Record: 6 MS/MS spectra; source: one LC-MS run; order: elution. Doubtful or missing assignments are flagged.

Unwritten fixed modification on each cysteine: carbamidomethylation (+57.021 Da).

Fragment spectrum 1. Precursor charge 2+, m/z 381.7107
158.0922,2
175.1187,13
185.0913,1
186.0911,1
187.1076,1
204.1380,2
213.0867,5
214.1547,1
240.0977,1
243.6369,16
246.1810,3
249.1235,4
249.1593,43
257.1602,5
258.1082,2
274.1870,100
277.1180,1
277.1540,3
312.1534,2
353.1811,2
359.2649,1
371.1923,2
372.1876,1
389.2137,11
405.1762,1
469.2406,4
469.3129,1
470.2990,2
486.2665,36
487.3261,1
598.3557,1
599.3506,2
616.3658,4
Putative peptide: not identified

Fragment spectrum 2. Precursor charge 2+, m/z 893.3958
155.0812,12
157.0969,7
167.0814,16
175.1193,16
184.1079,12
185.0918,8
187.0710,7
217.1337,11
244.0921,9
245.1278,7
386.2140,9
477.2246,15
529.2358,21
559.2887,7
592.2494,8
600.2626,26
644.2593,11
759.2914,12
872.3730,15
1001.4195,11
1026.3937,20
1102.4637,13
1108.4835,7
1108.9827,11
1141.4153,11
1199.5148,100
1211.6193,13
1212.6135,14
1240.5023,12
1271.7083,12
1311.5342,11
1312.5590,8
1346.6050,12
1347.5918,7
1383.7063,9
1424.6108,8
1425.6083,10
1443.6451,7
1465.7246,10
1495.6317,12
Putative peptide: no confident match

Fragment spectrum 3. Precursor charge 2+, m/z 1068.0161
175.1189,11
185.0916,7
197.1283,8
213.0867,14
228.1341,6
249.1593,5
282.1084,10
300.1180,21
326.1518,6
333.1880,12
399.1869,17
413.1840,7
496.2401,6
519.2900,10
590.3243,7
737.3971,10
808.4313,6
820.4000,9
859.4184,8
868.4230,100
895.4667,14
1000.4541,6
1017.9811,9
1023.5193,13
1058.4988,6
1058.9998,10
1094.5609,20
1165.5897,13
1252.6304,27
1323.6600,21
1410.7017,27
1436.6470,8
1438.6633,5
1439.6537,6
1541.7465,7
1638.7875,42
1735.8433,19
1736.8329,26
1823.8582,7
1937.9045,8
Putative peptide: no confident match
Some peaks fit a peptide that may have been co-isolated: VPDSPPMSASAAQSAFASVSAR, 2+, precursor 1067.51. Ions: 175.1189 is y1, 197.1283 is b2, 333.1880 is y3, 399.1869 is b4, 496.2401 is b5, 519.2900 is y5, 590.3243 is y6, 737.3971 is y7, 808.4313 is y8, 895.4667 is y9, 1023.5193 is y10, 1094.5609 is y11, 1165.5897 is y12, 1252.6304 is y13, 1323.6600 is y14, 1410.7017 is y15, 1541.7465 is y16, 1638.7875 is y17, 1735.8433 is y18, 1937.9045 is y20

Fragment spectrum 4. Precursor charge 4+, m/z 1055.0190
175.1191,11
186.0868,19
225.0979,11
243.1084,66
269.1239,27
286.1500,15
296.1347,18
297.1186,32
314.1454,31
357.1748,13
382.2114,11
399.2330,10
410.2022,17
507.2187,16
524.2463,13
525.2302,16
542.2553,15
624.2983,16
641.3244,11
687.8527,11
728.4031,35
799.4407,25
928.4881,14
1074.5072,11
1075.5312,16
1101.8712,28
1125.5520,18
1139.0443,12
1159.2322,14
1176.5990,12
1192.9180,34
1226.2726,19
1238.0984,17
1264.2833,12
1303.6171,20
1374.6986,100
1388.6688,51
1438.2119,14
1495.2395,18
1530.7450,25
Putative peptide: not identified

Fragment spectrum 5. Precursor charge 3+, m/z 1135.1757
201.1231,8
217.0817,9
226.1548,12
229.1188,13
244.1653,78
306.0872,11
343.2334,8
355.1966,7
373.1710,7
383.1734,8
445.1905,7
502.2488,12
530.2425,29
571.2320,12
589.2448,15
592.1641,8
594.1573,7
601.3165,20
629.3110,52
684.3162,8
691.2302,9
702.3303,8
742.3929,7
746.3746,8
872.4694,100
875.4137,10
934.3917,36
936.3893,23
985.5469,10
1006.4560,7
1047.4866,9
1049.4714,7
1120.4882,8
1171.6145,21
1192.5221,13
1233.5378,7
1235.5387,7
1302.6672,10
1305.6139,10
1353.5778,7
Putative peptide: no peptide assigned

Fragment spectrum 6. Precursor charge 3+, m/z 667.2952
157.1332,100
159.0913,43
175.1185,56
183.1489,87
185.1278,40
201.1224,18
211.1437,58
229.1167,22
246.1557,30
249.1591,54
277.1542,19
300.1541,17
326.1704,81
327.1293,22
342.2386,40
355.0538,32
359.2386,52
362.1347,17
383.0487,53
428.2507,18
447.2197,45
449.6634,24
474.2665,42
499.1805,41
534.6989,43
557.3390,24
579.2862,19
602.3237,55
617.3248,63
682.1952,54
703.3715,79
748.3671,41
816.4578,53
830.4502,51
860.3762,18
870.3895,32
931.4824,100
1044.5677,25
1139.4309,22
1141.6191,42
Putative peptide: unidentified
Some peaks fit a peptide that may have been co-isolated: LYDTYGFPLDLTQDALR, 3+, precursor 667.67. Ions: 175.1185 is y1, 277.1542 is b2, 359.2386 is y3, 474.2665 is y4, 602.3237 is y5, 703.3715 is y6, 816.4578 is y7, 931.4824 is y8, 1044.5677 is y9, 1141.6191 is y10

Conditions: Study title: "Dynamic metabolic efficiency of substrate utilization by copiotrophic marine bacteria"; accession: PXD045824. Species listed for the study: Alteromonas macleodii and Ruegeria pomeroyi DSS-3. Recorded for this sample: strain: DSS-3; material: cells; medium: acetate. Proteolytic enzyme: trypsin. The instrument used was Orbitrap Fusion.